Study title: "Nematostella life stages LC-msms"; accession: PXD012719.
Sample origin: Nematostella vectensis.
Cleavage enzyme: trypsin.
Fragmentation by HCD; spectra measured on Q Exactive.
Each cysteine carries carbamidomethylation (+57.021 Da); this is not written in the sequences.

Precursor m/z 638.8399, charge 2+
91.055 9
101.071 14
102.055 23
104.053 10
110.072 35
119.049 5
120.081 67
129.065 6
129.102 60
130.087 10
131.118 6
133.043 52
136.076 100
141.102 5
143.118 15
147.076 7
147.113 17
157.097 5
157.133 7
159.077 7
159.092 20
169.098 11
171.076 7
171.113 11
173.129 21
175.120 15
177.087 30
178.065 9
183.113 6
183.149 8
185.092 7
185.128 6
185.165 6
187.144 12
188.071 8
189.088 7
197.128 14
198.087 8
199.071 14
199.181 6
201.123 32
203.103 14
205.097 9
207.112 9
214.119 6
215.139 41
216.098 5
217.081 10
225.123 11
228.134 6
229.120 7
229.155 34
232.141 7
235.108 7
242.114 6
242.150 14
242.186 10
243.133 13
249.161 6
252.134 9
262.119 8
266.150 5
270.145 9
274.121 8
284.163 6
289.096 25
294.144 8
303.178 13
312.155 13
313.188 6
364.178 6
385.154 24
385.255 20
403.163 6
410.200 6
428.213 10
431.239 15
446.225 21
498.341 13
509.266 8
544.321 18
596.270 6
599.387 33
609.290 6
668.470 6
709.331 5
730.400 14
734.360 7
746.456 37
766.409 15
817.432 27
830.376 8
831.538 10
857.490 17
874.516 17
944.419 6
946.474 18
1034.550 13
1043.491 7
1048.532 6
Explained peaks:
* 101.071 = Imm-Q
* 102.055 = a1
* 120.081 = Imm-F
* 133.043 = Imm-C(cam)
* 215.139 = a2
* 225.123 = b2-H2O
* 229.155 = y2
* 243.133 = b2
* 385.154 = b3-H2O
* 385.255 = y3
* 403.163 = b3
* 498.341 = y4
* 509.266 = y8-NH3^2
* 599.387 = y5
* 746.456 = y6
* 857.490 = y7-NH3
* 874.516 = y7
* 1034.550 = y8
* 1048.532 = b8
What it could be:
- ELCQFTLRPL (0.99)
Modified residues: only the fixed ones
Monoisotopic mass: 1275.6645 Da
Error: +0.6 ppm
Share of listed intensity explained: 31%
Bonds covered: 7 of 9
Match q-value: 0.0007